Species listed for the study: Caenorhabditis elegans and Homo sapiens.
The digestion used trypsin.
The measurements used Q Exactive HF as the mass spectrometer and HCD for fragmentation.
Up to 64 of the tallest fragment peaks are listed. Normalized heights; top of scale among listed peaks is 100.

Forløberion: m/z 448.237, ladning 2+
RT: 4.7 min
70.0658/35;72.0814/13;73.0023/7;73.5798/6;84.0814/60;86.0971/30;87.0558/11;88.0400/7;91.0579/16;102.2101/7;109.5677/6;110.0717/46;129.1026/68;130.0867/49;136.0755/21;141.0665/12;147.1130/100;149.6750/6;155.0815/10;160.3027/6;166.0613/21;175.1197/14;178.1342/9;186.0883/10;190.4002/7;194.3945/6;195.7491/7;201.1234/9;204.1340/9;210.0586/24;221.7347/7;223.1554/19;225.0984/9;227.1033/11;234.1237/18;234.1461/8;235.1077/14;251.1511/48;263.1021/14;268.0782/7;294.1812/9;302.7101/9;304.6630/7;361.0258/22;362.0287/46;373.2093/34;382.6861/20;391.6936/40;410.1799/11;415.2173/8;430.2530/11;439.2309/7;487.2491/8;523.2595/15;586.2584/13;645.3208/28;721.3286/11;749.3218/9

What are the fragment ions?
70.07 = P immonium; 84.08 = K-NH3 immonium; 86.10 = L/I immonium; 87.06 = N immonium; 110.07 = H immonium; 129.10 = y1-H2O+; 130.09 = y1-NH3+; 147.11 = y1+; 186.09 = AN internal; 223.16 = a2+; 225.10 = HS internal; 227.10 = PE internal; 251.15 = b2+; 373.21 = y3+; 382.69 = y7-H2O++; 391.69 = y7++; 410.18 = HSAN internal; 439.23 = prec-H2O++; 487.25 = y4+; 523.26 = b5+; 645.32 = y6+

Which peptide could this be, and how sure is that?
LHSANPEK (fairly high, 95%)

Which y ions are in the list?
y1, y3, y4, y6 and y7.

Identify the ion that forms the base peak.
Peak m/z 147.1130 -> y1+: the last residue (K), charge 1+.

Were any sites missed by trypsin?
Missed sites: 0.

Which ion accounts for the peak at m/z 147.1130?
Peak m/z 147.1130 -> y1+: the last residue (K), charge 1+.